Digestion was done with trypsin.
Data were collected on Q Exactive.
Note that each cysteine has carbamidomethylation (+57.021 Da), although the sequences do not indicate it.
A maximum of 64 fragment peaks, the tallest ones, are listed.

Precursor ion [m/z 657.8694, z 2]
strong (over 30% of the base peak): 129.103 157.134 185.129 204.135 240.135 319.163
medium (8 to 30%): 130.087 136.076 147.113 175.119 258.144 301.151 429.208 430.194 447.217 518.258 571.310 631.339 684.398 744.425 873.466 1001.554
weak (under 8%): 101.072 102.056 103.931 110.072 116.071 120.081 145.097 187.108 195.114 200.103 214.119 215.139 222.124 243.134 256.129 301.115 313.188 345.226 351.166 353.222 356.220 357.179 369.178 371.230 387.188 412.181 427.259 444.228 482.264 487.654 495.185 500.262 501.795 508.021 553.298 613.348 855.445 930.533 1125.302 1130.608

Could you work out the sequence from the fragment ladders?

The precursor ion at m/z 657.8694 carries charge 2+, so its neutral mass is 1313.724 Da.

Reading the y ions from the C-terminus, with water plus a proton (19.018) as the start:
y1 147.113: +128.095 = K
y2 204.135: +57.022 = G
y3 319.163: +115.028 = a gap consistent with D
y4 447.217: +128.054 = Q
y5 518.258: +71.041 = A
y6 631.339: +113.081 = L/I
y7 744.425: +113.086 = L/I
y8 873.466: +129.041 = E
y9 1001.554: +128.088 = K
y10 1130.608: +129.054 = E
From the final y ion to the full peptide (MH+): 184.12 = a mass that would fit A + L/I

The b ions, taken from the N-terminus, build up from a proton (1.007):
b2 185.129: +184.122 = a mass that would fit A + L/I
b? 571.310: +386.181 = a gap, not read here
b? 684.398: +113.088 = L/I

Result: {184.122}EKELLAQ{115.028}GK, incomplete where a mass is shown. Leu and Ile weigh the same, so both are written L.

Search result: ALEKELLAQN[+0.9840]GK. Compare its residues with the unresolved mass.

AL accounts for the 184.122 gap (calc. 184.121).
N[+0.9840] accounts for the 115.028 gap (calc. 115.027).
Total: 1313.719 Da calculated, 1313.724 Da from the precursor.

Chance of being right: 99%
Matched peaks: 101.072 -> Q immonium, 102.056 -> E immonium, 129.103 -> y1-H2O+, 130.087 -> y1-NH3+, 147.113 -> y1+, 157.134 -> a2+, 185.129 -> b2+, 187.108 -> y2-NH3+, 200.103 -> internal AQ, 204.135 -> y2+, 215.139 -> internal LE-CO, 240.135 -> internal EK-H2O, 243.134 -> internal LE, 258.144 -> internal EK, 301.115 -> internal QN[+0.9840]G, 301.151 -> y3-H2O+, 313.188 -> internal LAQ, 319.163 -> y3+, 356.220 -> internal ELL, 369.178 -> internal EKE-H2O, 371.230 -> internal LEK, 387.188 -> internal EKE, 427.259 -> internal ELLA, 429.208 -> y4-H2O+, 430.194 -> y4-NH3+, 447.217 -> y4+, 518.258 -> y5+, 553.298 -> b5-H2O+, 571.310 -> b5+, 613.348 -> y11-H2O++, 631.339 -> y6+, 684.398 -> b6+, 744.425 -> y7+, 873.466 -> y8+, 1001.554 -> y9+, 1130.608 -> y10+